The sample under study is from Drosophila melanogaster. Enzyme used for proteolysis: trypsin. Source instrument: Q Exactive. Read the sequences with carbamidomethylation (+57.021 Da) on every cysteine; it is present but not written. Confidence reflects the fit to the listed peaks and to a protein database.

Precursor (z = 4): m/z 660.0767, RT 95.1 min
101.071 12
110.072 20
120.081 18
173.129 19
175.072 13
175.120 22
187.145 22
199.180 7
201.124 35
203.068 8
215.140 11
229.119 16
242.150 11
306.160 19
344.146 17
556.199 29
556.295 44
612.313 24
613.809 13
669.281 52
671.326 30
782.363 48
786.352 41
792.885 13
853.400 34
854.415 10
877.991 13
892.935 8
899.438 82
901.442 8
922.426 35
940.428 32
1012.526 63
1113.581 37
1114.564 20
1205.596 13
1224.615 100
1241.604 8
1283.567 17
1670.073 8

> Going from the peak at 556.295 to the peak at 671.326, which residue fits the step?
Gap 115.031: aspartate (D), residue mass 115.027.

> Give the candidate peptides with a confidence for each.
DSDTHILASLDDIQTLLDDHIMR, secure, 99%

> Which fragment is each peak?
imm Q at 101.071 | imm H at 110.072 | internal SL-28 at 173.129 | a2 at 175.072 | y1 at 175.120 | internal SL at 201.124 | b2 at 203.068 | internal LD at 229.119 | internal IQ at 242.150 | y2 at 306.160 | internal LDD at 344.146 | b5 at 556.199 | y4 at 556.295 | y10-18^2 at 612.313 | b6 at 669.281 | y5 at 671.326 | b7 at 782.363 | y6 at 786.352 | y13^2 at 792.885 | b8 at 853.400 | y15^2 at 892.935 | y7 at 899.438 | b9-18 at 922.426 | b9 at 940.428 | y8 at 1012.526 | y9 at 1113.581 | y10-17 at 1224.615 | b12 at 1283.567

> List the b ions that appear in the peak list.
b2, b5, b6, b7, b8, b9 and b12.